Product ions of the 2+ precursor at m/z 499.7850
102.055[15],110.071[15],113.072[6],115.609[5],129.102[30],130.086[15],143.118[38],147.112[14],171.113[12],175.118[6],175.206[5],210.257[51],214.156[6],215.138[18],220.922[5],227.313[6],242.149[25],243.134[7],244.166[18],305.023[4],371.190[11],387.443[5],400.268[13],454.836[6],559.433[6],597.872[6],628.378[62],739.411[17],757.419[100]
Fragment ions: imm. E at 102.055; y1-H2O at 129.102; y1-NH3 at 130.086; int(GI-CO) at 143.118; y1 at 147.112; int(GI) at 171.113; a3 at 214.156; int(IE-CO) at 215.138; b3 at 242.149; int(IE) at 243.134; y2 at 244.166; b4 at 371.190; y3 at 400.268; y5 at 628.378; y6-H2O at 739.411; y6 at 757.419
Best hit: AGIEVERPK, 0.99
Mods: none; Chemical formula: C43H75N13O14; Monoisotopic mass: 997.5556 Da; Share of listed intensity explained: 76%; Cleavages seen: 5 of 8; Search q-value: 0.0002; Taxon: Bacillus subtilis; Measured neutral mass: 997.555 Da; Residues the ladder does not order: A1-I3, V5-E6

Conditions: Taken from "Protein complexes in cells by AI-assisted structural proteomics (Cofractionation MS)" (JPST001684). The biological material was derived from Bacillus subtilis subsp. subtilis str. 168. Conditions of this sample: strain: 168. Digested with trypsin. The instrument in this experiment was Q Exactive.